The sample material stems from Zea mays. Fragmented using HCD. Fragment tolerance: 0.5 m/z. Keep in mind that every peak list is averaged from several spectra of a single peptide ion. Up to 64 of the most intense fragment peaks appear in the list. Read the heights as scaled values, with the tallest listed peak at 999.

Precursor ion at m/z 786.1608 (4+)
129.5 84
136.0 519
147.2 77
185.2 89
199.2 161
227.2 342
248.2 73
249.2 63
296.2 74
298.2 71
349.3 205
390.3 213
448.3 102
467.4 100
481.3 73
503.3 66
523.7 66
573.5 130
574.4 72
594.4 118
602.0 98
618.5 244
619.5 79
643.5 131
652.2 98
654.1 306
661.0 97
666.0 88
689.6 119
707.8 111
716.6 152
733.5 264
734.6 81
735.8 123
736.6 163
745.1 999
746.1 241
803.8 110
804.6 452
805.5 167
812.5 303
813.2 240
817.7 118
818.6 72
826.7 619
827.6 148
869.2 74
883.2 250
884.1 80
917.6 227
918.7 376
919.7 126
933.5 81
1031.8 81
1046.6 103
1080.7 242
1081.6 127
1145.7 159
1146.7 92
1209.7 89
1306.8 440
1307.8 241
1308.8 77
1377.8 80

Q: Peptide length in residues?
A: 30 amino acid residues.

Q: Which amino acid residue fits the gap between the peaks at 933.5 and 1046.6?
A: The residue matching the gap of 113.1 is leucine or isoleucine (L/I), residue mass 113.1.

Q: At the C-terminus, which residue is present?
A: Lysine, symbol K.

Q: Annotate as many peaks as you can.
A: 136.0: immonium Y | 147.2: y1 | 248.2: y2 | 296.2: b3 | 349.3: y3 | 448.3: y4 | 467.4: b9 2+ | 481.3: b5 | 523.7: b10 2+ | 573.5: b11 2+ | 594.4: b6 | 602.0: b12 2+ | 618.5: y6 | 619.5: y6 isotope | 654.1: y12 2+ | 689.6: y13 2+ | 716.6: b14 2+ | 733.5: y7 | 734.6: y7 isotope | 745.1: b15 2+ | 803.8: b23 3+ | 804.6: y8 | 805.5: y8 isotope | 826.7: b16 2+ | 883.2: b17 2+ | 917.6: y9 | 918.7: b18 2+ | 933.5: b9 | 1031.8: b20 2+ | 1046.6: b10 | 1080.7: y10 | 1081.6: y10 isotope | 1145.7: b11 | 1146.7: b11 isotope | 1209.7: y11 | 1306.8: y12 | 1307.8: y12 isotope | 1377.8: y13

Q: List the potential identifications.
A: TGHNAITTHIVGTQGYIAPEYLADGLVTTK (prob. 99%)

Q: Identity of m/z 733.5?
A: The ion at m/z 733.5 is y7, corresponding to the last 7 residues (DGLVTTK), charge 1+.

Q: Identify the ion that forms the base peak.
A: The signal at m/z 745.1 is annotated b15 2+: the first 15 residues (TGHNAITTHIVGTQG), charge 2+.

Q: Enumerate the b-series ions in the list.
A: b3, b5, b6, b9, b10, b11, b12, b14, b15, b16, b17, b18, b20 and b23.

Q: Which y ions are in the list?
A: y1, y2, y3, y4, y6, y7, y8, y9, y10, y11, y12 and y13.